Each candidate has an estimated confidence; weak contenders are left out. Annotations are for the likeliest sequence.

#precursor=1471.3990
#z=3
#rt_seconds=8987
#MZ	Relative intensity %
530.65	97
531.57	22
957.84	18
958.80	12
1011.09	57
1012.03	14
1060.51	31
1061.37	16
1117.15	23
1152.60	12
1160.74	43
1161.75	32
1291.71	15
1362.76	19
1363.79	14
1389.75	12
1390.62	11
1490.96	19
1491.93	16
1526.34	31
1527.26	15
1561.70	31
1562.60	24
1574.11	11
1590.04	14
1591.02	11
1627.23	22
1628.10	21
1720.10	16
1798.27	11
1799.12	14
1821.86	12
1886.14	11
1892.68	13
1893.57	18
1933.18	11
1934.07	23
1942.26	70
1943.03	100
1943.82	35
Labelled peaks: 530.65 [y3], 1942.26 [b34 2+], 1011.09 [b18-H2O 2+], 1160.74 [b10], 1161.75 [b10 iso1], 1561.70 [y26 2+], 1060.51 [y16 2+], 1627.23 [y27 2+], 531.57 [y3 iso1], 1362.76 [b12], 957.84 [y7], 1291.71 [b11], 1363.79 [b12 iso1], 1892.68 [b33 2+], 1152.60 [y18 2+], 958.80 [y7 iso1], 1798.27 [y30 2+], 1933.18 [b34-H2O 2+]
Potential peptides:
1) (ac)-AGWNAYIDNLMADGTC(cam)QDAAIVGYK(tmt)DSPSVWAAVPGK(tmt)	0.90
Modified residues: acetylation on the N-terminus, carbamidomethylation on C16, a TMT 6/10/11-plex tag on K25 and a TMT 6/10/11-plex tag on K37
Bond coverage: 9 of 36
Precursor neutral mass: 4411.175 Da
Residues the ladder does not order: A1-I7, D8-L10, D13-A19, A20-I21, V22-V30, W31-A33, P35-K37

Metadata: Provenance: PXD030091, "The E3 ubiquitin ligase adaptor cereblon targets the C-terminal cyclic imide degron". Organisms in this study: Homo sapiens and Bos taurus. Sample details: material: eye lens; extract: tryptic peptides, high-pH reversed-phase fraction; fraction: 4. Proteolysis: trypsin. Acquisition: CID on Orbitrap Fusion Lumos. Fragments were measured at unit resolution, so match them within 0.5 m/z.